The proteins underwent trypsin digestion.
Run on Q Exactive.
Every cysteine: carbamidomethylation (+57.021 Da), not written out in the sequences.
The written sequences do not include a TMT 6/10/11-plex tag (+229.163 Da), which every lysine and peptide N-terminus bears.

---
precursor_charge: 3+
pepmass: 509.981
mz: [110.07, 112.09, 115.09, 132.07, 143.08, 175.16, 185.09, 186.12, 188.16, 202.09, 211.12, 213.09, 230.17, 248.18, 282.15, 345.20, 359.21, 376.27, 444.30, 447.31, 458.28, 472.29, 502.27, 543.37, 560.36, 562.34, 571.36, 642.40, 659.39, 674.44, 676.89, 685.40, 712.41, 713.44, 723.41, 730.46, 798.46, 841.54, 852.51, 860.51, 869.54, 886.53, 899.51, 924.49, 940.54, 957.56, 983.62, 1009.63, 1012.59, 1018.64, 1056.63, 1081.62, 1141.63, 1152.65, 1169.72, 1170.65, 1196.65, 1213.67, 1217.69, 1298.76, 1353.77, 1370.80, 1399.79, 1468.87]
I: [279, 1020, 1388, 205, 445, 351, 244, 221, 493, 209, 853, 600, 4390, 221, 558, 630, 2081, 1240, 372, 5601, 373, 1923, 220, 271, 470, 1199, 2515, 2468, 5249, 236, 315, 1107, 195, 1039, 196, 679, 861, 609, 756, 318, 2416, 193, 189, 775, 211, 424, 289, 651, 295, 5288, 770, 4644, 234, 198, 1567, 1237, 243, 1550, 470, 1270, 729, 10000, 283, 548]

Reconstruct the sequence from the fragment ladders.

The precursor sits at m/z 509.981 with charge 3+, so the neutral mass is 1526.921 Da.

y series read C-terminus first; origin at water plus a proton (19.018):
y1 376.27: +357.25 = K(+229.16)
y2 447.31: +71.04 = A
y3 562.34: +115.03 = D
y4 659.39: +97.05 = P
y6 886.53: +227.14 = a gap (could be A + R, or L/I + N, or Q + V, in either order)
y7 957.56: +71.03 = A
y8 1056.63: +99.07 = V
y9 1169.72: +113.09 = L/I
From the final y ion to the full peptide (MH+): 358.21 = E with the terminal +229.16

b series, read from the N-terminus, beginning at a proton (1.007):
b1 359.21: +358.20 = E with the terminal +229.16
b2 472.29: +113.08 = L/I
b3 571.36: +99.07 = V
b4 642.40: +71.04 = A
b5 713.44: +71.04 = A
b6 869.54: +156.10 = R
b8 1081.62: +212.08 = a gap (could be D + P, in either order)
b9 1152.65: +71.03 = A
Gap between the last b ion and the whole peptide (MH+, less water): 357.27 = K(+229.16)

The sequence assigned to this spectrum is EIVAARPDAK, and its computed mass is 1526.919 Da. These steps cannot tell L from I.

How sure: confident, 99%
Annotation:
- 112.09: Imm-R-NH3
- 115.09: int AA-CO
- 143.08: int AA
- 185.09: int PD-CO
- 213.09: int PD
- 230.17: tag ion
- 359.21: b1
- 376.27: y1
- 444.30: a2
- 447.31: y2
- 472.29: b2
- 543.37: a3
- 562.34: y3
- 571.36: b3
- 642.40: b4
- 659.39: y4
- 713.44: b5
- 798.46: y5-NH3
- 841.54: a6
- 852.51: b6-NH3
- 869.54: b6
- 886.53: y6
- 940.54: y7-NH3
- 957.56: y7
- 1056.63: y8
- 1081.62: b8
- 1152.65: b9
- 1169.72: y9